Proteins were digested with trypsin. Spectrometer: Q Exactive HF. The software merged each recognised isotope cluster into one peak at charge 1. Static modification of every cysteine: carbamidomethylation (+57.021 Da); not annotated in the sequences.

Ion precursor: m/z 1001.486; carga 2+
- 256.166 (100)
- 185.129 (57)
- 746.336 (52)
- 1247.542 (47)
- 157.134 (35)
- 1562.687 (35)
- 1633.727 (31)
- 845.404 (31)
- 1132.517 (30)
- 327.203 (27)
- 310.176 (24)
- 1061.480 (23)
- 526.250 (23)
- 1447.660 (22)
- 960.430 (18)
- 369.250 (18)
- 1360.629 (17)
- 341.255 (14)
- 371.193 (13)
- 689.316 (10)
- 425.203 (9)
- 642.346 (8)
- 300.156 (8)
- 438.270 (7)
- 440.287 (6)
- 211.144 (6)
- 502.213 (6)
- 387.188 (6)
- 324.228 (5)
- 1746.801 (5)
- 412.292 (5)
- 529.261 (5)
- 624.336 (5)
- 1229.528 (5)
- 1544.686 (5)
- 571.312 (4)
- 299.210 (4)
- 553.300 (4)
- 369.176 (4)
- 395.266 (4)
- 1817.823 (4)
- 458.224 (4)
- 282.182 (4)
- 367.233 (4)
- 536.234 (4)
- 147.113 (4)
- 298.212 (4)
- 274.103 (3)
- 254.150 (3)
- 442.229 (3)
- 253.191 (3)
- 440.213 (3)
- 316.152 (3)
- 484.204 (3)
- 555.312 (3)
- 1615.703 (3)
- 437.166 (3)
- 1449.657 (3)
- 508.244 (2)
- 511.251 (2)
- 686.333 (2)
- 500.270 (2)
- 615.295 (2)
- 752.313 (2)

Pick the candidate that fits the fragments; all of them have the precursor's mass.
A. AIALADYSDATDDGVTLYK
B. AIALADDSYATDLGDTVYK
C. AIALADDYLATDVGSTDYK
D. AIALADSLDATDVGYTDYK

The peptide is AIALADSLDATDVGYTDYK (D). The matched b and y ions number 12 for A, 12 for B, 14 for C and 22 for D.

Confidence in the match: confident
Peak annotations:
ion	m/z
y(1)	147.113
a(2)	157.134
b(2)	185.129
b(3)	256.166
ADS internal	274.103
IAL internal	298.212
LAD internal	300.156
y(2)	310.176
DSL internal	316.152
a(4)	341.255
b(4)	369.250
ALAD internal	371.193
LADS internal	387.188
a(5)	412.292
y(3)	425.203
GYTD internal	437.166
b(5)	440.287
y(4)-H2O	508.244
y(4)	526.250
b(6)	555.312
b(7)-H2O	624.336
b(7)	642.346
y(5)	689.316
y(6)	746.336
y(7)	845.404
y(8)	960.430
y(9)	1061.480
y(10)	1132.517
y(11)-H2O	1229.528
y(11)	1247.542
y(12)	1360.629
y(13)	1447.660
y(14)-H2O	1544.686
y(14)	1562.687
y(15)-H2O	1615.703
y(15)	1633.727
y(16)	1746.801